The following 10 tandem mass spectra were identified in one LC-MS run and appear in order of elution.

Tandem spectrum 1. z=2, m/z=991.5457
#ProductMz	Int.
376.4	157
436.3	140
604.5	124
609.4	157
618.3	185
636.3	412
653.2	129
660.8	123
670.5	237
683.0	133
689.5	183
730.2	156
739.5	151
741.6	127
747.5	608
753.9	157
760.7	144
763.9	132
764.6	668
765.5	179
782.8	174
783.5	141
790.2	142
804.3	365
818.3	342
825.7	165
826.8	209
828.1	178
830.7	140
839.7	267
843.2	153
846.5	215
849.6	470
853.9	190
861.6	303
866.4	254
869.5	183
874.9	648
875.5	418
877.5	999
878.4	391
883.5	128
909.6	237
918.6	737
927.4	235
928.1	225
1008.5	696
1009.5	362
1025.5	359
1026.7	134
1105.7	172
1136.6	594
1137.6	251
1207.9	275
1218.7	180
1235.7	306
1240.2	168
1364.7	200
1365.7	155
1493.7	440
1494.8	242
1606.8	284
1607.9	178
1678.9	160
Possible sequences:
* ARAHSIQIMKVEEIAASK - 0.99
Precursor error: -0.5 ppm
Backbone bonds with an ion: 12 of 17
Measured neutral mass: 1981.077 Da
Order not shown by the fragments: A1-H4, S5-I6
Peaks accounted for:
b4	436.3
y6 or b6-H2O	618.3
b6	636.3
b12++	683.0
y7-NH3 or y13++	730.2
b13++ or y7	747.5
b7	764.6
b7 13C	765.5
y8	846.5
b16++	874.9
b8	877.5
b8 13C	878.4
b17++	918.6
b9	1008.5
b9 13C	1009.5
y10	1105.7
b10	1136.6
b10 13C	1137.6
y11	1218.7
b11	1235.7
b12	1364.7
b12 13C	1365.7
b13	1493.7
b13 13C	1494.8
b14	1606.8
b14 13C	1607.9

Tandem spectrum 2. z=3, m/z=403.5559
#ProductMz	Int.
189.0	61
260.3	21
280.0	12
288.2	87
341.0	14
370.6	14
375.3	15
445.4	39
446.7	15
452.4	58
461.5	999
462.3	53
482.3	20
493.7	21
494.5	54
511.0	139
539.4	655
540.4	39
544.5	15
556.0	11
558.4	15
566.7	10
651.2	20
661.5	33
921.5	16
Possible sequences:
* MGVPYCIIKGK - 0.90
Measured neutral mass: 1207.646 Da
Peaks accounted for:
b2	189.0
b3	288.2
y4	445.4
y8-H2O++	452.4
y8++	461.5
b9-H2O++	494.5
y9++	511.0
y10++	539.4
y5	558.4
y6	661.5
y8	921.5

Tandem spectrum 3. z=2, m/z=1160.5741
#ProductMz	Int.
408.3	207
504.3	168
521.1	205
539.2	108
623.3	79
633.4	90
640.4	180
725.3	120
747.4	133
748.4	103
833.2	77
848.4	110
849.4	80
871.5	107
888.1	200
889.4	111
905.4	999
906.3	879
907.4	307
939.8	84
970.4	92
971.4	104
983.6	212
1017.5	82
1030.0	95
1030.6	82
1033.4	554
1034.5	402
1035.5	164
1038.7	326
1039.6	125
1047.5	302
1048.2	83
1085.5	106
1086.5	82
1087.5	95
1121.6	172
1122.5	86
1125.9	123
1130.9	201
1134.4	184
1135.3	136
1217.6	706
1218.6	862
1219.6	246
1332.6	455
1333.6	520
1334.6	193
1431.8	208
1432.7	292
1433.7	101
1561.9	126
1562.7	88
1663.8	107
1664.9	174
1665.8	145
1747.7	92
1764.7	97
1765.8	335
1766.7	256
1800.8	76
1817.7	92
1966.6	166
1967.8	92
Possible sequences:
* QVQSLTCEVDALKGTNESLER - 0.90
Measured neutral mass: 2319.134 Da
Peaks accounted for:
y4	504.3
b5-NH3	539.2
y5	633.4
b6-NH3	640.4
y6	747.4
y7	848.4
b8-H2O	871.5
b8	889.4
y8	905.4
b9-H2O	970.4
b9-NH3	971.4
y9	1033.4
y9 13C	1034.5
y19++	1047.5
b10-H2O	1085.5
b10-H2O 13C	1086.5
y20-H2O++	1087.5
y11	1217.6
y12	1332.6
y13	1431.8
y15	1663.8
y16-NH3	1747.7
y16	1764.7

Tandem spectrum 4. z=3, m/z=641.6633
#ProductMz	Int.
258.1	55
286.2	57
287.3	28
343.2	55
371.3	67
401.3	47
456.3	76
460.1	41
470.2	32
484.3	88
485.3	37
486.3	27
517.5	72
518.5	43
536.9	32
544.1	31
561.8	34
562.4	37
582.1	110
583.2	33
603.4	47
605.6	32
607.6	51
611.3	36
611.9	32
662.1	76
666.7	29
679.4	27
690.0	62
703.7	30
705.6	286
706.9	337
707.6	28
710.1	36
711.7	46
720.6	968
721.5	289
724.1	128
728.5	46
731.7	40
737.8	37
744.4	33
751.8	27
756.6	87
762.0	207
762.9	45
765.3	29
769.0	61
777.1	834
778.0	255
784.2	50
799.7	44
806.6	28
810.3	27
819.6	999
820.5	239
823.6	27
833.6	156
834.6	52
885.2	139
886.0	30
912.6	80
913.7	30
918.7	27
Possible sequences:
* GPCIIYNEDNGIIKAFR - 0.90
Measured neutral mass: 1921.968 Da
Peaks accounted for:
b3	258.1
b4	371.3
b5	484.3
b5 13C	485.3
y10++	582.1
y12++	720.6
y13++	777.1
y14++	833.6
y15++	885.2
y8	918.7

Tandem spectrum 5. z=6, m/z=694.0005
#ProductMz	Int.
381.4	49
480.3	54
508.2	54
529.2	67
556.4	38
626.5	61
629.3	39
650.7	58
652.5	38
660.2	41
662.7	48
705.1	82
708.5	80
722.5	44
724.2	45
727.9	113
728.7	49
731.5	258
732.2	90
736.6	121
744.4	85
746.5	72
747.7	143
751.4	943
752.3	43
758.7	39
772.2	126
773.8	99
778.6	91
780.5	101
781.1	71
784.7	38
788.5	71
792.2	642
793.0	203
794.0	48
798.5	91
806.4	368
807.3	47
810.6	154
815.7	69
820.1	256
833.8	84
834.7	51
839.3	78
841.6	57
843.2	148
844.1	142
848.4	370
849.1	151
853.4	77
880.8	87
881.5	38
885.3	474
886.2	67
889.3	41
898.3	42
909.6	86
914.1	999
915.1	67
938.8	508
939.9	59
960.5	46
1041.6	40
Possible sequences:
* GFGFVDFNSEEDAKAAKEAMEDGEIDGNKVTLDWAKPK - 0.90
Precursor error: +1.6 ppm
Backbone bonds with an ion: 5 of 37
Measured neutral mass: 4157.959 Da
Order not shown by the fragments: G1-V5, D6-A13, K14-I25, D26-L32, W34-K38
Peaks accounted for:
b5	508.2
y5	629.3
b13++	708.5
y13++	736.6
y6	744.4
b16++ or y23-H2O+++	843.2

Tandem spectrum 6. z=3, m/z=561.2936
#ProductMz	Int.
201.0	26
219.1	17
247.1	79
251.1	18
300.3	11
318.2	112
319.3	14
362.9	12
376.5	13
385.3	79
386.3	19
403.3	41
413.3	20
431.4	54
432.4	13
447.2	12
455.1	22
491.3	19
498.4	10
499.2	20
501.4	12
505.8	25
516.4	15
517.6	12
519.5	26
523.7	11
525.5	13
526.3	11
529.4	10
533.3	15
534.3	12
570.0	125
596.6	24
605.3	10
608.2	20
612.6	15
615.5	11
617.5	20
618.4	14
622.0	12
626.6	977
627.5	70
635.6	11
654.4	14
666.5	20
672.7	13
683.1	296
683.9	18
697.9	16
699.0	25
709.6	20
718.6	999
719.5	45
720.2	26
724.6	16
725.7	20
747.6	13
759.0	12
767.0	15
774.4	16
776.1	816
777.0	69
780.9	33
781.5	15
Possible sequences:
* MDAILTEAIKACFQK - 0.90
Measured neutral mass: 1680.859 Da
Peaks accounted for:
b2	247.1
b3	318.2
a4	403.3
b4	431.4
b4 13C	432.4
y8++	455.1
y9++	519.5
y10++	570.0
y11++	626.6
y12++	683.1
y13++	718.6
y14++	776.1

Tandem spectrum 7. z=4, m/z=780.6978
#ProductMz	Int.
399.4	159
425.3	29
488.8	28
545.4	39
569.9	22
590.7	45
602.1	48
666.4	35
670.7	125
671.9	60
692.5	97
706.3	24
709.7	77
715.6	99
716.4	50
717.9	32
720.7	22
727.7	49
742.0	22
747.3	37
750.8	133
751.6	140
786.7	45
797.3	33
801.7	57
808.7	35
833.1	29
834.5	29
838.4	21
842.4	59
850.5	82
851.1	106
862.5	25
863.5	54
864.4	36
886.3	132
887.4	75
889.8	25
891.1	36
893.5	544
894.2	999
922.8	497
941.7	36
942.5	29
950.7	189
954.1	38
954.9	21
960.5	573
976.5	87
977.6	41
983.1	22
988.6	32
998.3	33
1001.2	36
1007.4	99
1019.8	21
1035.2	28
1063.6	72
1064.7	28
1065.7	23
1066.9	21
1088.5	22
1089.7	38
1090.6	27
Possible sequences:
* QLLSPGTALILLEAQAASGFLLDPVRNRR - 0.99
Precursor error: +0.2 ppm
Backbone bonds with an ion: 10 of 28
Measured neutral mass: 3118.762 Da
Order not shown by the fragments: Q1-L2, P5-L11, Q15-A16, S18-D23, P24-R29
Peaks accounted for:
y6++	399.4
y12++	715.6
y13++	750.8
y6	797.3
y15++	850.5
y16++	886.3
y25+++	893.5
y26+++	922.8
y17++	950.7
y27+++	960.5
b10-H2O	976.5
y18++	1007.4

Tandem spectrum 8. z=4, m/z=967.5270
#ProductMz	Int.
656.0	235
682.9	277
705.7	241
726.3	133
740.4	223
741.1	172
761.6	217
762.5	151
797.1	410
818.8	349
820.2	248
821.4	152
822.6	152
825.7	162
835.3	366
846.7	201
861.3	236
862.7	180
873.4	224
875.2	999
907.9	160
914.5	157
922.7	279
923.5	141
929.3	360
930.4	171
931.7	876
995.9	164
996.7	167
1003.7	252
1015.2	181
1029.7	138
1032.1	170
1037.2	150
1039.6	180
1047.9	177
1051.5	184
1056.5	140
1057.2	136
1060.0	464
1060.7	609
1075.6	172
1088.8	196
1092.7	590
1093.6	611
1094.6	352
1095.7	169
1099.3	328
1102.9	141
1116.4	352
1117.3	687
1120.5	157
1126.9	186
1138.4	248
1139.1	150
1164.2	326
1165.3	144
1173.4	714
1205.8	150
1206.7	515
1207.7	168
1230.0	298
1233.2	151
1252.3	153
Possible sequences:
* AVDSPNIKAVDEAVILLQEIGVLDQREYLTTLGQR - 0.99
Precursor error: -0.0 ppm
Backbone bonds with an ion: 10 of 34
Measured neutral mass: 3866.079 Da
Order not shown by the fragments: A1-A13, I20-G21, L23-D24, Q25-R35
Peaks accounted for:
b13++	656.0
b14++	705.7
y13++	797.1
b16++	818.8
b17++	875.2
y16++	931.7
y17++	995.9
b19++	1003.7
y18++ or b20++	1060.0
b21++	1088.8
y19++	1116.4
b22++	1138.4
y20++	1173.4
y21++	1230.0
b24++	1252.3

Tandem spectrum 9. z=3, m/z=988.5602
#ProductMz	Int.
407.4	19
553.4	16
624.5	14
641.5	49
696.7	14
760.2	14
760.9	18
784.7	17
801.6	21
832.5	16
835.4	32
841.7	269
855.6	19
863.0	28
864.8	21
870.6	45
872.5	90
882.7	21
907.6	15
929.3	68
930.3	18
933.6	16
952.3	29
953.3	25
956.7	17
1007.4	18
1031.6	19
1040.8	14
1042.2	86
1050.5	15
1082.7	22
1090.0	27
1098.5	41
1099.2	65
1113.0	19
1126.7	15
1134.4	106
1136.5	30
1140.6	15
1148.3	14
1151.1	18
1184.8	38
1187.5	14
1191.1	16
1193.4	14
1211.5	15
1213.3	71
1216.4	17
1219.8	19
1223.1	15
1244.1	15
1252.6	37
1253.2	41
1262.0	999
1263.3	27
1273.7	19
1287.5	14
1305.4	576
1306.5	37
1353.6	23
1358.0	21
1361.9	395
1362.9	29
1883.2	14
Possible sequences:
* QLLSPGTALILLEAQAASGFLLDPVRNR - 0.90
Precursor error: -0.5 ppm
Backbone bonds with an ion: 11 of 27
Measured neutral mass: 2962.659 Da
Order not shown by the fragments: Q1-L2, E13-D23, P24-R28
Peaks accounted for:
y5	641.5
b16-H2O++	801.6
y24+++	841.7
y25+++	870.6
y16++	872.5
y17++	929.3
y19++	1042.2
y20++	1098.5
y21++	1134.4
y22++	1184.8
y23++	1213.3
y24-H2O++	1252.6
y24++	1262.0
y25++	1305.4
y26++	1361.9

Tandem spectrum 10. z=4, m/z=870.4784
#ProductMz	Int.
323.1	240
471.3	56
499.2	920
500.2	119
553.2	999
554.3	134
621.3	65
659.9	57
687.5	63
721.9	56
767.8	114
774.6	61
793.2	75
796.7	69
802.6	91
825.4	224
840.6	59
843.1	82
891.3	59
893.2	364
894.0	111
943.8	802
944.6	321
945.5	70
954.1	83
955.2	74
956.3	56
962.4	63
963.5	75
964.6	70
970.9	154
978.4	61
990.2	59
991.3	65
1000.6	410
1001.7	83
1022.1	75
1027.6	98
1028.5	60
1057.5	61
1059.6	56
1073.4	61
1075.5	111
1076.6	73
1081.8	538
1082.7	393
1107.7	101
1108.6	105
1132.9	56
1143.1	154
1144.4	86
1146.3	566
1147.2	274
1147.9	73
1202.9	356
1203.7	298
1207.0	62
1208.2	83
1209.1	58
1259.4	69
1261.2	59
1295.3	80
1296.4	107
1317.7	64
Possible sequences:
* VGATAAVYSAAILEYLTAEVLELAGNASKDLKVK - 0.90
Precursor error: -3.6 ppm
Backbone bonds with an ion: 14 of 33
Measured neutral mass: 3477.884 Da
Order not shown by the fragments: V1-G2, A3-A5, Y8-A10, A18-A24, G25-N26, A27-K34
Peaks accounted for:
b6	471.3
b9-H2O or y22+++	802.6
b10	891.3
y17++	893.2
y18++	943.8
b11	962.4
y27+++	970.9
y19++	1000.6
y29+++	1027.6
b12-H2O	1057.5
y10	1059.6
b12	1075.5
b12 13C	1076.6
y20++	1081.8
y32+++	1108.6
y21++	1146.3
y22++	1202.9
y23++	1259.4
b26++	1296.4
b14	1317.7

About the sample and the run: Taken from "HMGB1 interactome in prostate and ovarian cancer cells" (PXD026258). Sample from Homo sapiens. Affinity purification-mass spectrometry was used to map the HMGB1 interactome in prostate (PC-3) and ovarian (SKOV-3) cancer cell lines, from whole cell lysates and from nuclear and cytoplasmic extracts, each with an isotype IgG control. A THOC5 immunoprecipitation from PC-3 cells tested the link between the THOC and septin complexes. Recorded for this sample: material: cancer cells. For digestion, trypsin was used. Run on LTQ Orbitrap Velos, fragmented with CID. Fragment masses are of low resolution, good to about 0.5 m/z.